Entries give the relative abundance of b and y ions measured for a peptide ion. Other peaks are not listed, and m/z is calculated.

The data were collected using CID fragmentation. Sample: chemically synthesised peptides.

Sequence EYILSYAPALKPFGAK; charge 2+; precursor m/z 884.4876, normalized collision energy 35
moz 275.171; h 200; id y3
moz 293.113; h 500; id b2
moz 406.197; h 700; id b3
moz 464.784; h 300; id y9++
moz 500.303; h 200; id y10++
moz 519.293; h 2400; id y5
moz 581.835; h 200; id y11++
moz 606.313; h 300; id b5
moz 625.345; h 900; id b11++
moz 647.388; h 1100; id y6
moz 681.893; h 1899; id y13++
moz 738.435; h 1600; id y14++
moz 747.406; h 200; id b13++
moz 760.472; h 400; id y7
moz 769.377; h 600; id b6
moz 811.435; h 500; id b15++
moz 819.966; h 1400; id y15++
moz 831.509; h 400; id y8
moz 840.414; h 1400; id b7
moz 928.561; h 10000; id y9
moz 999.599; h 4700; id y10
moz 1121.588; h 500; id b10
moz 1162.662; h 2600; id y11
moz 1249.683; h 3201; id b11
moz 1362.778; h 900; id y13
moz 1475.862; h 100; id y14
moz 1493.804; h 100; id b13

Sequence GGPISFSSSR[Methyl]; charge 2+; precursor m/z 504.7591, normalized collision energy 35
moz 189.135; h 1200; id y1
moz 212.103; h 1300; id b3
moz 276.167; h 800; id y2
moz 299.153; h 200; id y5++
moz 325.187; h 3000; id b4
moz 342.669; h 300; id y6++
moz 363.199; h 4199; id y3
moz 399.211; h 400; id y7++
moz 412.219; h 3701; id b5
moz 447.738; h 8501; id y8++
moz 450.231; h 5698; id y4
moz 476.248; h 3101; id y9++
moz 559.287; h 2700; id b6
moz 597.299; h 7300; id y5
moz 646.320; h 1600; id b7
moz 684.331; h 10000; id y6
moz 733.352; h 600; id b8
moz 797.415; h 900; id y7
moz 820.384; h 400; id b9
moz 894.468; h 300; id y8

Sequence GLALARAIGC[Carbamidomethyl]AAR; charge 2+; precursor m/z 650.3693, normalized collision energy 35
moz 242.150; h 2800; id b3
moz 246.156; h 500; id y2
moz 291.690; h 200; id b6++
moz 317.193; h 900; id y3
moz 324.168; h 800; id y6++
moz 327.208; h 800; id b7++
moz 355.234; h 900; id b4
moz 359.687; h 700; id y7++
moz 383.750; h 300; id b8++
moz 412.261; h 300; id b9++
moz 426.271; h 1300; id b5
moz 437.737; h 500; id y8++
moz 473.256; h 1200; id y9++
moz 477.224; h 1300; id y4
moz 492.276; h 500; id b10++
moz 527.795; h 500; id b11++
moz 529.798; h 1200; id y10++
moz 534.245; h 8398; id y5
moz 563.313; h 500; id b12++
moz 565.317; h 2400; id y11++
moz 582.372; h 3899; id b6
moz 621.859; h 1600; id y12++
moz 647.329; h 400; id y6
moz 653.409; h 800; id b7
moz 718.366; h 10000; id y7
moz 766.493; h 4900; id b8
moz 823.515; h 1700; id b9
moz 874.468; h 300; id y8
moz 945.505; h 300; id y9
moz 983.545; h 1899; id b10
moz 1054.583; h 2700; id b11
moz 1058.589; h 600; id y10
moz 1125.620; h 7202; id b12

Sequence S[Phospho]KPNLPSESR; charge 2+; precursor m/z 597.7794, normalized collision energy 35
moz 262.151; h 2700; id y2
moz 296.101; h 700; id b2
moz 391.194; h 100; id y3
moz 393.153; h 100; id b3
moz 450.233; h 3899; id y8++
moz 467.208; h 200; id b8++
moz 478.226; h 600; id y4
moz 507.196; h 600; id b4
moz 510.724; h 100; id b9++
moz 514.280; h 1100; id y9++
moz 575.278; h 4399; id y5
moz 620.280; h 700; id b5
moz 688.362; h 600; id y6
moz 802.405; h 2800; id y7
moz 899.458; h 10000; id y8
moz 933.408; h 900; id b8